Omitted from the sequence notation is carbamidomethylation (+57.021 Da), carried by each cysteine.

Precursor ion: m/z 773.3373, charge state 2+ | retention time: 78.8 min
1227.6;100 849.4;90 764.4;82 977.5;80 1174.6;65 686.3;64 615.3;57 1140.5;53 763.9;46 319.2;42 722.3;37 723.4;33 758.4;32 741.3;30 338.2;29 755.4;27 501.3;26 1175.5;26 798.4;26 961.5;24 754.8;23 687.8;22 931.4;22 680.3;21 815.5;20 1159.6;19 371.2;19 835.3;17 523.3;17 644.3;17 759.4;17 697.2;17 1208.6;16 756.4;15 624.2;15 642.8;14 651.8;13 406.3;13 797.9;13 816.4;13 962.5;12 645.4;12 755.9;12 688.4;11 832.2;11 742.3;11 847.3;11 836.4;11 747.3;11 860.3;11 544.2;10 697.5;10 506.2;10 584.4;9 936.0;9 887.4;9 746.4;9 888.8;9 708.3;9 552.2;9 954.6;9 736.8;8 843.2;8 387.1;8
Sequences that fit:
- NGFSYQYANYYR	very high
Chemical formula: C72H92N18O21
Precursor error: -5.4 ppm
Matched intensity: 49%
Bond coverage: 9 of 11
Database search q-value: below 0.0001
Organism: Prymnesium parvum
Stretches of unproven order: N1-G2, Y11-R12
Identified fragments: [(338.2, "y2"), (501.3, "y3"), (615.3, "y4"), (686.3, "y5"), (849.4, "y6"), (977.5, "y7"), (1140.5, "y8"), (1227.6, "y9"), (687.8, "y10 2+"), (319.2, "b3"), (406.3, "b4"), (697.2, "b6"), (860.3, "b7"), (931.4, "b8"), (1208.6, "b10"), (552.2, "b5-NH3"), (680.3, "b6-NH3"), (764.4, "precursor-H2O 2+")]

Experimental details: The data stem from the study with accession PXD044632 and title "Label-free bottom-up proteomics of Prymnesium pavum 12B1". The sample was obtained from Prymnesium parvum. The sample: strain: 12B1; material: lyophilized cell pellet; extract: tryptic peptides (urea/SDS lysate). The peptides come from proteins digested with trypsin. Acquisition details: instrument Orbitrap Fusion, fragmentation CID. Fragment masses are of low resolution, good to about 0.5 m/z.